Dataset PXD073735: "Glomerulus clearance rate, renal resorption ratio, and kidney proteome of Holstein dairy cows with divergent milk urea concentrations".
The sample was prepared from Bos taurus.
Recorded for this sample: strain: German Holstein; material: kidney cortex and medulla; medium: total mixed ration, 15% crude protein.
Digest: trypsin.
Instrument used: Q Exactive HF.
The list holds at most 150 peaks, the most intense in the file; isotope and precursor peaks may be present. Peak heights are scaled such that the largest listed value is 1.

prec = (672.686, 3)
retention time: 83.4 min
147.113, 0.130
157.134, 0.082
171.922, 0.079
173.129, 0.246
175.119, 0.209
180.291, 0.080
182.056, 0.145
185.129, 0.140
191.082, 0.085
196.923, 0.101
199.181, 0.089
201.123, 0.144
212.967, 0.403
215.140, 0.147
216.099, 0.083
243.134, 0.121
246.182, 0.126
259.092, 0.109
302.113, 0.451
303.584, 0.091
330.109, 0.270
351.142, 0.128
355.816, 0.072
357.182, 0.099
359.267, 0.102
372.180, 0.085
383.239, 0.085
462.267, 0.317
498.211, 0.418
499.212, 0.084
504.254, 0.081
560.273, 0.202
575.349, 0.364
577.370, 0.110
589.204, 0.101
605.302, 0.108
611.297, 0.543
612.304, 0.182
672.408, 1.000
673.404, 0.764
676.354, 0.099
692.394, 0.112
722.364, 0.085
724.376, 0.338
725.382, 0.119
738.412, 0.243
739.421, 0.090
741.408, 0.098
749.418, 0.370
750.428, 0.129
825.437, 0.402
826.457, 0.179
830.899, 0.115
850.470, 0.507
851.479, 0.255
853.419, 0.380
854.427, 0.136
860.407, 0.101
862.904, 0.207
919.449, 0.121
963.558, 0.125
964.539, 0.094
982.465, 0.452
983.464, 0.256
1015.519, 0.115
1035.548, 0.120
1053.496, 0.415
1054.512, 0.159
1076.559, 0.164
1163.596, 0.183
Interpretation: [Formyl]-GQHFILEEAITGDFALVK - likely
Assignments:
| m/z | ion |
|---|---|
| 147.113 | y1+ |
| 246.182 | y2+ |
| 351.142 | b3+ |
| 359.267 | y3+ |
| 372.180 | LEE internal |
| 498.211 | b4+ |
| 499.212 | b4+ isotope |
| 577.370 | y5+ |
| 611.297 | b5+ |
| 612.304 | b5+ isotope |
| 692.394 | y6+ |
| 724.376 | b6+ |
| 725.382 | b6+ isotope |
| 749.418 | y7+ |
| 850.470 | y8+ |
| 851.479 | y8+ isotope |
| 853.419 | b7+ |
| 854.427 | b7+ isotope |
| 963.558 | y9+ |
| 982.465 | b8+ |
| 983.464 | b8+ isotope |
| 1053.496 | b9+ |